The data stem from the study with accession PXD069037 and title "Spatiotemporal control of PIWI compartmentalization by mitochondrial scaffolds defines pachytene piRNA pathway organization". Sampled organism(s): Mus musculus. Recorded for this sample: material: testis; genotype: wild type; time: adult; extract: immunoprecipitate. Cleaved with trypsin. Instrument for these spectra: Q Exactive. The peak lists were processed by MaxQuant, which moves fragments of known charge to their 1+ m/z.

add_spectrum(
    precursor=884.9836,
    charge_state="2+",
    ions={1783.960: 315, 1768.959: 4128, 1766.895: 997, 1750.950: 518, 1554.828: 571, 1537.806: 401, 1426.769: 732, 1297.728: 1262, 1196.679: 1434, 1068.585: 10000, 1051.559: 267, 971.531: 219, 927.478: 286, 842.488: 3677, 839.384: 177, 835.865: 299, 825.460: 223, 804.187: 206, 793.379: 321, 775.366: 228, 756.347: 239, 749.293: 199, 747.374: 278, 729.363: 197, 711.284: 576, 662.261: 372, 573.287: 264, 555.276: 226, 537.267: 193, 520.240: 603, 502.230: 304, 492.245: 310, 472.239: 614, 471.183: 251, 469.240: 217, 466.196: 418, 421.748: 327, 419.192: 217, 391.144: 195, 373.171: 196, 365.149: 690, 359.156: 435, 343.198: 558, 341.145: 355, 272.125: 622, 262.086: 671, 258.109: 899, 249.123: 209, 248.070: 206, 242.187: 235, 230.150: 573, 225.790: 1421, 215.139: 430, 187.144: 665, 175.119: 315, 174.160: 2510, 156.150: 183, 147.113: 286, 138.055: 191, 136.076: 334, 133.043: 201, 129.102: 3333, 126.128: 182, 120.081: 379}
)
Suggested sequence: TLQETKPEPPVNFLR
How sure: confident, 99%
Modified residues: none; Molecular formula: C80H129N21O24; Precursor mass error: +0.4 ppm; Explained intensity: 60%; Protein match: Protein-L-isoaspartate O-methyltransferase domain-containing protein 2 (Pcmtd2, Q8BHD8); Organism: Mus musculus; Observed mass: 1767.953 Da
Assigned peaks: {"175.12": "y1", "842.49": "y7", "421.75": "y7²⁺", "971.53": "y8", "1068.59": "y9", "1196.68": "y10", "1297.73": "y11", "1426.77": "y12", "1554.83": "y13", "215.14": "b2", "343.20": "b3", "472.24": "b4", "573.29": "b5", "927.48": "b8", "825.46": "y7-NH3", "1051.56": "y9-NH3", "1537.81": "y13-NH3", "555.28": "b5-H2O", "187.14": "a2", "1768.96": "p", "230.15": "internal TK", "258.11": "internal QE", "341.15": "internal QET-H2O", "359.16": "internal QET", "120.08": "immonium F"}